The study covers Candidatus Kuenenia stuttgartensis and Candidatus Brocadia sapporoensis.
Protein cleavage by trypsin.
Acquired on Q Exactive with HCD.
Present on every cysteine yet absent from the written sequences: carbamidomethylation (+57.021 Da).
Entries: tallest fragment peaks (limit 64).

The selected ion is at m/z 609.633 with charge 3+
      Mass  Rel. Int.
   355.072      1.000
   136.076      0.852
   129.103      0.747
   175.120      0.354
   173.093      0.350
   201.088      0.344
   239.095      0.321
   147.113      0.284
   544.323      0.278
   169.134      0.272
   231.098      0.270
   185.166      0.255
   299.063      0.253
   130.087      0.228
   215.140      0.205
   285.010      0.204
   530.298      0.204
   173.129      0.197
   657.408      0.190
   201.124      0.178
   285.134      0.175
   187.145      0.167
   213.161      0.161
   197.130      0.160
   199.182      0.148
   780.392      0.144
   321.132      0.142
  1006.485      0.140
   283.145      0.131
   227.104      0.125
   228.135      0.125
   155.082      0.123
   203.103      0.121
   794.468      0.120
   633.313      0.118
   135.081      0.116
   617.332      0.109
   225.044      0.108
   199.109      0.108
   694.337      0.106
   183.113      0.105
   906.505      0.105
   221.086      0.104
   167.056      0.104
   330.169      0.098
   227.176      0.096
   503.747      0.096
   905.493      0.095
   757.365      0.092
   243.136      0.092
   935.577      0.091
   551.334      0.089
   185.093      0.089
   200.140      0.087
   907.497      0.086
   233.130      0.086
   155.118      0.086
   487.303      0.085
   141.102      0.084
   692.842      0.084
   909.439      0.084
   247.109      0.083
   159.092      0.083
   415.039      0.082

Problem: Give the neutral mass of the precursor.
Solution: A neutral mass of 1825.877 Da follows from (m/z − 1.00728) × 3.

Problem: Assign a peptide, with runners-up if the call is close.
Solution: AEIEGEMGDTHIGLQAR
ID confidence: near certain, 99%

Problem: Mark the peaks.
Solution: y(1) = 175.12, y(4) = 487.30, y(5) = 544.32, y(6) = 657.41, y(7) = 794.47, y(13)^2+ = 692.84, y(14)^2+ = 757.37, b(2) = 201.09, a(2) = 173.09

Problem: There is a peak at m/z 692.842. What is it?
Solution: m/z 692.842 = y(13)^2+; the last 13 residues (GEMGDTHIGLQAR), charge 2+.

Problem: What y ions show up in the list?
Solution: y1, y4, y5, y6, y7, y13 and y14.